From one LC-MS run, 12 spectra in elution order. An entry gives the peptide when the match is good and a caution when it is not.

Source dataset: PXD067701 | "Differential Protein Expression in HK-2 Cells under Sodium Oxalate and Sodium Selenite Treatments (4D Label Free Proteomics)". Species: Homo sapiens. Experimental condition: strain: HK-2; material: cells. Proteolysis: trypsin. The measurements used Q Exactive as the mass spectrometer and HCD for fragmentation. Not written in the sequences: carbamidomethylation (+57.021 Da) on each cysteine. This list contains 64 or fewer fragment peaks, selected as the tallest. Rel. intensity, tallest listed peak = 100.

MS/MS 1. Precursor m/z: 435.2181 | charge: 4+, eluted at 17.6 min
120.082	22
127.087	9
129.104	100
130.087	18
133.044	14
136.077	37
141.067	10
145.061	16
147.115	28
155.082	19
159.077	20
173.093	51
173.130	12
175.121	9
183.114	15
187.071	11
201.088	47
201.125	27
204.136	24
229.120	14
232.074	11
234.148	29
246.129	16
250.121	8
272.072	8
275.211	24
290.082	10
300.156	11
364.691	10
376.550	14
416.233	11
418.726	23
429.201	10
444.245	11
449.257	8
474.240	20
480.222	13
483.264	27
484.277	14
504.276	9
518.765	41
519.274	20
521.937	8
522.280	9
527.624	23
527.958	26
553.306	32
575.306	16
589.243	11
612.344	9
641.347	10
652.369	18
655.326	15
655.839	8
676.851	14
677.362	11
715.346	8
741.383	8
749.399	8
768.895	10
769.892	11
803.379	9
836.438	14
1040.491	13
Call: AEVECLAESHQHLSK (very strong)
Molecular formula: C72H116N22O26S
Monoisotopic mass: 1736.8152 Da
Backbone bonds with an ion: 10 of 14
Neutral mass: 1736.843 Da
Matched peaks: 147.12: y_1, 234.15: y_2, 612.34: y_5, 749.40: y_6, 836.44: y_7, 418.73: y_7++, 518.77: y_9++, 575.31: y_10++, 655.33: y_11++, 480.22: y_12+++, 201.09: b_2, 300.16: b_3, 429.20: b_4, 129.10: y_1-H2O, 130.09: y_1-NH3, 474.24: y_8-H2O++, 173.09: a_2, 133.04: immonium C(cam)

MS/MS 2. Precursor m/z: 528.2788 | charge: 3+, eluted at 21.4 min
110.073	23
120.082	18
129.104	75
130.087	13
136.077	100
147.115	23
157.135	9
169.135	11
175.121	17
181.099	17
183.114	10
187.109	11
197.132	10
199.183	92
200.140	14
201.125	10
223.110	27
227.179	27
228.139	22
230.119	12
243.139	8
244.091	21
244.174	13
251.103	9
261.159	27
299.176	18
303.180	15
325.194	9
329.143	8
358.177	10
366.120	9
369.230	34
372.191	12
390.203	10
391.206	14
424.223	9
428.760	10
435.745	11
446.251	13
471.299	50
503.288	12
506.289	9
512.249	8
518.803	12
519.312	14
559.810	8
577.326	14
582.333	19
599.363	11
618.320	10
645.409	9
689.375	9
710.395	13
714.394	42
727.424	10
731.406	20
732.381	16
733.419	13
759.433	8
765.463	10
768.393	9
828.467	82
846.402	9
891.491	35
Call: YSDVNIGTGVAHPPR (very strong)
Molecular formula: C69H107N21O22
Monoisotopic mass: 1581.7900 Da
Backbone bonds with an ion: 8 of 14
Protein: Endoplasmic reticulum mannosyl-oligosaccharide 1,2-alpha-mannosidase (MAN1B1, Q9UKM7)
Neutral mass: 1581.815 Da
Matched peaks: 175.12: y_1, 369.23: y_3, 506.29: y_4, 577.33: y_5, 733.42: y_7, 891.49: y_9, 446.25: y_9++, 559.81: y_11++, 251.10: b_2, 223.11: a_2, 228.14: int. GVA, 110.07: immonium H, 136.08: immonium Y

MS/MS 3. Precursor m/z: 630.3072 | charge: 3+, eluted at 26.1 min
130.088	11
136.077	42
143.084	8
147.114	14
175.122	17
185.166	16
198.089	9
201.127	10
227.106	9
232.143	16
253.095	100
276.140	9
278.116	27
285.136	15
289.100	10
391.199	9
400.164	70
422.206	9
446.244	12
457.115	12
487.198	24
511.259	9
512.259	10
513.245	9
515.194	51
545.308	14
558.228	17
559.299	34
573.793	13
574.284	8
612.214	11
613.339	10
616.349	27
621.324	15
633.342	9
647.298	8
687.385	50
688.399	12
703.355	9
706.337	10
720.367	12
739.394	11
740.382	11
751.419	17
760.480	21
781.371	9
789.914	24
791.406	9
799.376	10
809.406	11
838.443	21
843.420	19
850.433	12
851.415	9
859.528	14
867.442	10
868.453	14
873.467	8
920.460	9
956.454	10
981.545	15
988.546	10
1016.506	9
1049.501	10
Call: AGFQCQIQFGPHNEQK (very weak)
Neutral mass: 1887.900 Da
Matched peaks: 147.11: y_1, 809.41: y_7, 956.45: y_8, 276.14: b_3, 130.09: y_1-NH3

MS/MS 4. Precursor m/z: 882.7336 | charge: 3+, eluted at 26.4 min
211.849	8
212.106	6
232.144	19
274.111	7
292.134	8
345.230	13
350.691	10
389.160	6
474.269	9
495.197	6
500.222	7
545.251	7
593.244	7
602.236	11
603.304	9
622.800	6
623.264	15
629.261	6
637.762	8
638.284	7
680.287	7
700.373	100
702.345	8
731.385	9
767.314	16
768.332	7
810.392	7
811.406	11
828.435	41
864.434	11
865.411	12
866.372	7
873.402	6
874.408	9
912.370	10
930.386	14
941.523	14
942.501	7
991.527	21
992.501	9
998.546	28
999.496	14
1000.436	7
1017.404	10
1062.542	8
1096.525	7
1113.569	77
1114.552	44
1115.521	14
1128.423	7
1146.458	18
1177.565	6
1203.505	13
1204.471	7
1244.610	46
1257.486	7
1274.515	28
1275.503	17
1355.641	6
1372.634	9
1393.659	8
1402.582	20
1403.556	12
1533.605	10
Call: DNQHQGSYSEGAQMN(+0.98)GIQPEEIGR (strong)
Molecular formula: C107H164N34O43S
Monoisotopic mass: 2645.1412 Da
Backbone bonds with an ion: 19 of 23
Protein: General vesicular transport factor p115 (USO1, O60763)
Neutral mass: 2645.179 Da
Matched peaks: 232.14: y_2, 345.23: y_3, 474.27: y_4, 603.30: y_5, 700.37: y_6, 350.69: y_6++, 828.44: y_7, 941.52: y_8, 998.55: y_9, 1113.57: y_10, 1244.61: y_11, 622.80: y_11++, 1372.63: y_12, 495.20: b_4, 623.26: b_5, 680.29: b_6, 767.31: b_7, 930.39: b_8, 1017.40: b_9, 1146.46: b_10, 602.24: b_11++, 1274.52: b_12, 637.76: b_12++, 1402.58: b_13, 1533.61: b_14, 811.41: y_7-NH3, 1096.53: y_10-NH3, 1355.64: y_12-NH3, 912.37: b_8-H2O, 1128.42: b_10-H2O, 593.24: b_11-H2O++, 1257.49: b_12-NH3, 629.26: b_12-NH3++

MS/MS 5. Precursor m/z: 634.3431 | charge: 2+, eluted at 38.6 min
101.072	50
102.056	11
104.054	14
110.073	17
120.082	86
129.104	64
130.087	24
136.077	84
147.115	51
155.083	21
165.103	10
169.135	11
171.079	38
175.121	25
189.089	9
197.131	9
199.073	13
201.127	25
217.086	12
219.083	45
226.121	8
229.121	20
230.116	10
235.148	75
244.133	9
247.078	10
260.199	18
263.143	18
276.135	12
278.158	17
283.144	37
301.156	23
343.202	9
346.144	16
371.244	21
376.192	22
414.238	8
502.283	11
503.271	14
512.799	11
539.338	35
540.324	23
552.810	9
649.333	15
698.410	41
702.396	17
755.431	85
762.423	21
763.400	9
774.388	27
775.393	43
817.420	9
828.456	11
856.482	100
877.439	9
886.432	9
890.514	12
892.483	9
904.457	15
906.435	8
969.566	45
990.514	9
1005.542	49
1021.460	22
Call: YVDKLEELMK (very strong)
Molecular formula: C57H94N12O18S
Monoisotopic mass: 1266.6530 Da
Backbone bonds with an ion: 8 of 9
Protein: Heat shock protein 105 kDa (HSPH1, Q92598)
Neutral mass: 1266.672 Da
Matched peaks: 147.12: y_1, 278.16: y_2, 649.33: y_5, 762.42: y_6, 890.51: y_7, 1005.54: y_8, 503.27: y_8++, 552.81: y_9++, 263.14: b_2, 877.44: b_7, 990.51: b_8, 129.10: y_1-H2O, 130.09: y_1-NH3, 502.28: y_4-H2O, 235.15: a_2, 343.20: int. VDK, 102.06: immonium E, 104.05: immonium M, 136.08: immonium Y

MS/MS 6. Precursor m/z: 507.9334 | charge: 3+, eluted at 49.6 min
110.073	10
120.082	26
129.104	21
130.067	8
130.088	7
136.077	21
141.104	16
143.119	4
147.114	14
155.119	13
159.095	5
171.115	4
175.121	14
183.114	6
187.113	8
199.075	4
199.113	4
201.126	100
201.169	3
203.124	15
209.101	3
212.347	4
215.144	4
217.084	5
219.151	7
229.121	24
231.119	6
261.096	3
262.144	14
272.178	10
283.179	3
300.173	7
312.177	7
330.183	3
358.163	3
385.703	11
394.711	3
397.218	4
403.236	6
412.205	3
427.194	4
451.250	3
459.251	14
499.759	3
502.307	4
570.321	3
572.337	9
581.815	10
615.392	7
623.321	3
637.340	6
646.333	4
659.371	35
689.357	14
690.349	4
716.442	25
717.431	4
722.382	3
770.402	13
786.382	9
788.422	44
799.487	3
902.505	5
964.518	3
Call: VMEPTFKPWQMK (moderate)
Neutral mass: 1520.778 Da
Matched peaks: 147.11: y_1, 689.36: y_5, 964.52: y_7, 581.82: y_9++, 646.33: y_10++, 231.12: b_2, 129.10: y_1-H2O, 130.09: y_1-NH3, 203.12: a_2, 120.08: immonium F, 159.10: immonium W

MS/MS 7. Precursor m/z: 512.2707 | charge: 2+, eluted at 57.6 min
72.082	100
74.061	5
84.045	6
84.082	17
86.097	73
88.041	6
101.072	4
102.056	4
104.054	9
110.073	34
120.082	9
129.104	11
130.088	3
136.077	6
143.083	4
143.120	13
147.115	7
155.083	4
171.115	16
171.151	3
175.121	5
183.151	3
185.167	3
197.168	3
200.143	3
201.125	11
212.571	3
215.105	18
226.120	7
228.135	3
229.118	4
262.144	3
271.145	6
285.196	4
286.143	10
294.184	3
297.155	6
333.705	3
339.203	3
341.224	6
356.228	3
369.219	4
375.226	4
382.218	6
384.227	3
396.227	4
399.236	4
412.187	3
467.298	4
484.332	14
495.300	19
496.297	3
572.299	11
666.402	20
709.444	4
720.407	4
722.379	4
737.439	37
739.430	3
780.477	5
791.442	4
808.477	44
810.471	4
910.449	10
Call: IGMAEFLDK (strong)
Molecular formula: C46H74N10O14S
Monoisotopic mass: 1022.5107 Da
Backbone bonds with an ion: 6 of 8
Protein: Squalene synthase (FDFT1, P37268)
Neutral mass: 1022.527 Da
Matched peaks: 147.12: y_1, 262.14: y_2, 375.23: y_3, 722.38: y_6, 910.45: y_8, 171.12: b_2, 129.10: y_1-H2O, 130.09: y_1-NH3, 143.12: a_2, 84.05: immonium E-H2O, 84.08: immonium K-NH3, 86.10: immonium L/I, 88.04: immonium D, 102.06: immonium E, 104.05: immonium M, 120.08: immonium F

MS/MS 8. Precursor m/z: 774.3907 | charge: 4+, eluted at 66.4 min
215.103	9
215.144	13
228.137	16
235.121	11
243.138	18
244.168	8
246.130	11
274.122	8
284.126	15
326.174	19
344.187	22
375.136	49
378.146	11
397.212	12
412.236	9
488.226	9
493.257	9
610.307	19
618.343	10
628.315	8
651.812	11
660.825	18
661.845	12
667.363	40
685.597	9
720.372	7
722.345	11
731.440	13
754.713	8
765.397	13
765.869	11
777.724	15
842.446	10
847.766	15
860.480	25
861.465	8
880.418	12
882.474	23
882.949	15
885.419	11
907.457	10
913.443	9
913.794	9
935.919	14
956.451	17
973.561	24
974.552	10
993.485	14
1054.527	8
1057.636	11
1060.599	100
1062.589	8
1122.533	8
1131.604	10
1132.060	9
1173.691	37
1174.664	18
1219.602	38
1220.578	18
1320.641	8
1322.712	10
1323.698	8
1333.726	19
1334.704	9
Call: none found
Neutral mass: 3093.534 Da

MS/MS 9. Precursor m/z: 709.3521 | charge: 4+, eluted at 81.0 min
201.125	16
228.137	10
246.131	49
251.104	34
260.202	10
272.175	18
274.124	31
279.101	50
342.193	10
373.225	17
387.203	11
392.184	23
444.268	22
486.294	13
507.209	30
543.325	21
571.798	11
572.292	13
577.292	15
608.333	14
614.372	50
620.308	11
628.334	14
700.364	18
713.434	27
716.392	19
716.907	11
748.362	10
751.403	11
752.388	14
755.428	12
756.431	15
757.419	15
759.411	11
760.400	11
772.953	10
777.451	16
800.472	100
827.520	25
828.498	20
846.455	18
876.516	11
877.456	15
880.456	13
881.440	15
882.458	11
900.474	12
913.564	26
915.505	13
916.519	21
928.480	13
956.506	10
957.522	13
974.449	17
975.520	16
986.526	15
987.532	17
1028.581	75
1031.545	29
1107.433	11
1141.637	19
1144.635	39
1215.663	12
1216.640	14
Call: GSGDPSSSSSSGNPLVYLDVDAN(+0.98)GKPLGR (weak)
Neutral mass: 2833.379 Da
Matched peaks: 928.48: y_9, 571.80: y_11++, 628.33: y_12++, 759.41: y_14++, 1107.43: b_13

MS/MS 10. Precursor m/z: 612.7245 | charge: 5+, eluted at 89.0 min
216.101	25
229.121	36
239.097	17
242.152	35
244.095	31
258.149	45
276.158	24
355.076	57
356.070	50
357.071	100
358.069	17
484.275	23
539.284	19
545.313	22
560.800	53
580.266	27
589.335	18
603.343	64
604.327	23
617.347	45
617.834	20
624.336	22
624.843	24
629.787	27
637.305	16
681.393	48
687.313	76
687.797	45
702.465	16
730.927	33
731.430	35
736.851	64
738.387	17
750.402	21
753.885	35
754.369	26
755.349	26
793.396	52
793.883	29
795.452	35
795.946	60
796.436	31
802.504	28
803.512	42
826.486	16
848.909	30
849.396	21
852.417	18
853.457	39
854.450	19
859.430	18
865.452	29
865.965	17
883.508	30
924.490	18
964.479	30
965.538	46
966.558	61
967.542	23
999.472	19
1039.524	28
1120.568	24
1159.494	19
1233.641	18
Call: IGALELSANHNILQIVDVCHDVEKDEK (strong)
Molecular formula: C131H215N37O45S
Monoisotopic mass: 3058.5393 Da
Backbone bonds with an ion: 10 of 26
Protein: Probable ATP-dependent RNA helicase DDX5 (DDX5, P17844)
Neutral mass: 3058.586 Da
Matched peaks: 276.16: y_2, 999.47: y_8, 1159.49: y_9, 580.27: y_9++, 629.79: y_10++, 687.31: y_11++, 736.85: y_12++, 859.43: y_22+++, 242.15: b_3, 484.28: b_5, 1120.57: b_11, 560.80: b_11++, 1233.64: b_12, 258.15: y_2-H2O, 848.91: y_14-NH3++

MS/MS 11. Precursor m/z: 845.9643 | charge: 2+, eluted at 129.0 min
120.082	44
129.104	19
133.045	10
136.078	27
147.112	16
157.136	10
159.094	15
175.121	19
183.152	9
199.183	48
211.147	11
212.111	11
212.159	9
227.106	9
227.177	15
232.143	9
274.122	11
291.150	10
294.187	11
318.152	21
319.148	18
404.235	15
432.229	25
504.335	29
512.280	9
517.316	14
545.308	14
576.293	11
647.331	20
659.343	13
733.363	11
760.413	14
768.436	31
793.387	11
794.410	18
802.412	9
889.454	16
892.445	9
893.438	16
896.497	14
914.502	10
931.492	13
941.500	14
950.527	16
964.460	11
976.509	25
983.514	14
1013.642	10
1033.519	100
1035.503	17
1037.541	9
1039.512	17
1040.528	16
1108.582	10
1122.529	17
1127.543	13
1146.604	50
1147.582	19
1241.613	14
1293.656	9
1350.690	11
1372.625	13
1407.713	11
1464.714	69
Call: IIGGGFLGSELACALGR (very strong)
Molecular formula: C74H123N21O22S
Monoisotopic mass: 1689.8872 Da
Backbone bonds with an ion: 12 of 16
Protein: Apoptosis-inducing factor 1, mitochondrial (AIFM1, O95831)
Neutral mass: 1689.914 Da
Matched peaks: 175.12: y_1, 232.14: y_2, 576.29: y_5, 647.33: y_6, 760.41: y_7, 889.45: y_8, 1033.52: y_10, 1146.60: y_11, 1293.66: y_12, 1350.69: y_13, 1407.71: y_14, 1464.71: y_15, 227.18: b_2, 545.31: b_6, 931.49: b_10, 199.18: a_2, 517.32: a_6, 120.08: immonium F, 133.05: immonium C(cam)

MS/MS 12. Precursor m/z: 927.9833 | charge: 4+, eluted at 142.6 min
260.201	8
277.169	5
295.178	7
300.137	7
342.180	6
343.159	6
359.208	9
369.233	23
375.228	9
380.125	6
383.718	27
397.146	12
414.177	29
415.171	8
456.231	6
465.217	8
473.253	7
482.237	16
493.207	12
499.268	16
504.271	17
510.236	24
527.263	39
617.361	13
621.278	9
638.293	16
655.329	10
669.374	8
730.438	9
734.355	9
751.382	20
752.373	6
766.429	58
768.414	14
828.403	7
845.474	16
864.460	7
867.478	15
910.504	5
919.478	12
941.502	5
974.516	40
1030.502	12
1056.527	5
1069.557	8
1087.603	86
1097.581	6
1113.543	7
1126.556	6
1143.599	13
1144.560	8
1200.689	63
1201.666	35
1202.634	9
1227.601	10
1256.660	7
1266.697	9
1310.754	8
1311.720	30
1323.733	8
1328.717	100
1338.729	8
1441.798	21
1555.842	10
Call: ILNPDNSFEILVDQSVVNSGNLLNDMTPPVNPSR (strong)
Molecular formula: C160H258N44O55S
Monoisotopic mass: 3707.8465 Da
Backbone bonds with an ion: 9 of 33
Protein: Calnexin (CANX, P27824)
Neutral mass: 3707.904 Da
Matched peaks: 359.21: y_3, 473.25: y_4, 669.37: y_6, 766.43: y_7, 383.72: y_7++, 867.48: y_8, 1113.54: y_10, 1227.60: y_11, 1030.50: b_9, 1256.66: b_11, 342.18: y_3-NH3, 456.23: y_4-NH3, 1126.56: b_10-NH3